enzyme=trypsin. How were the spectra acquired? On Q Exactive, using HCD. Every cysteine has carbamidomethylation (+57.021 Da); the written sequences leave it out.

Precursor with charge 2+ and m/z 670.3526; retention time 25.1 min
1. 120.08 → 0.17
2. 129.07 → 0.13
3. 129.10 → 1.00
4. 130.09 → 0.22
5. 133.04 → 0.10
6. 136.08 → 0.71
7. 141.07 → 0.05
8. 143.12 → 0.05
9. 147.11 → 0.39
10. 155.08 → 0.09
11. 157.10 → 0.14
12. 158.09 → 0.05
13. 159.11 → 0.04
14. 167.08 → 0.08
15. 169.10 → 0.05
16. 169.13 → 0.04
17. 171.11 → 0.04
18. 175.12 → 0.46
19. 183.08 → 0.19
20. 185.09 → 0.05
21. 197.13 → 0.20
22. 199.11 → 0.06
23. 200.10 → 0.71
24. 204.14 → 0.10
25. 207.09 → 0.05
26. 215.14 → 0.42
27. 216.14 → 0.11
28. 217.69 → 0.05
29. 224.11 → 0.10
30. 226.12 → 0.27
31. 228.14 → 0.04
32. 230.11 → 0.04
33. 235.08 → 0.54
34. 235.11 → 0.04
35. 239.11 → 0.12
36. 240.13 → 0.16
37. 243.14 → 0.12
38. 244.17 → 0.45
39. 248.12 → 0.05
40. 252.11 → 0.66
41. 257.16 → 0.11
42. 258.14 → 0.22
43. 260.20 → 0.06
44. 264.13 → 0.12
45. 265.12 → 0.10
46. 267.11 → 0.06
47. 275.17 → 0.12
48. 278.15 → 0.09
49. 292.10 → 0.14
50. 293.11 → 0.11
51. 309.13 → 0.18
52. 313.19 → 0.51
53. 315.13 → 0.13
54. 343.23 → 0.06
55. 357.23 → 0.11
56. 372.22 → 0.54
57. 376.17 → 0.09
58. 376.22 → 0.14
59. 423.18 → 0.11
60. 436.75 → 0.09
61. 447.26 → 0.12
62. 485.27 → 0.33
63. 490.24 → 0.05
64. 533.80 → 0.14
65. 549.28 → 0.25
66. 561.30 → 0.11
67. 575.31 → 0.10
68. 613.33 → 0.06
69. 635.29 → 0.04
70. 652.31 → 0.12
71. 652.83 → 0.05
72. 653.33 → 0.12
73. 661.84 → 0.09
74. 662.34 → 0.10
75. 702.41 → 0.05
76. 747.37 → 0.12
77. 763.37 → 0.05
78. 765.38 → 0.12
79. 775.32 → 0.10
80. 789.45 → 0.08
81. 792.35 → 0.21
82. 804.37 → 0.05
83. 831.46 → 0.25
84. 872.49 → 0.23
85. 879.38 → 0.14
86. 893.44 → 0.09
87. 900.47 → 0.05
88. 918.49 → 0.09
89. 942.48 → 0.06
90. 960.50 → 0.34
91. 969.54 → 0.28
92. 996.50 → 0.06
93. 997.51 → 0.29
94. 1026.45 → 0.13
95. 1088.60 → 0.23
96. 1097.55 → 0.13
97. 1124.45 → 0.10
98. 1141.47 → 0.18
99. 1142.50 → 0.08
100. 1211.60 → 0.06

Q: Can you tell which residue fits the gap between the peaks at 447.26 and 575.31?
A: The peaks are 128.05 apart, matching glutamine (Q) with residue mass 128.06.

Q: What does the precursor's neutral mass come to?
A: (m/z − 1.00728) × 2 = 1338.691 Da.

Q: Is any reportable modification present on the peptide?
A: No modification to report.

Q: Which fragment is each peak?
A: 147.11 is y1 +K | 275.17 is y2 +Q | 376.22 is y3 +T | 447.26 is y4 +A | 575.31 is y5 +Q | 789.45 is y7 +TL | 918.49 is y8 +E | 1088.60 is y10 +GL | 613.33 is y11++ +H | 252.11 is b2 +NH | 309.13 is b3 +G | 652.31 is b6 +LET | 893.44 is b8 +LQ | 129.10 is y1-H2O | 130.09 is y1-NH3 | 257.16 is y2-H2O | 258.14 is y2-NH3 | 235.08 is b2-NH3 | 292.10 is b3-NH3 | 747.37 is b7-H2O | 224.11 is a2 | 661.84 is parent-NH3++ | 313.19 is internal-LQA | 662.34 is parent-NH3++ isotope

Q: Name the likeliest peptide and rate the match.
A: NHGLETLQATQK
How sure: near certain

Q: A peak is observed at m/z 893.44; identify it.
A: Ion b8 is the peak at m/z 893.44: the first 8 residues (NHGLETLQ), charge 1+.

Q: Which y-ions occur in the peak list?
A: y1, y2, y3, y4, y5, y7, y8, y10 and y11.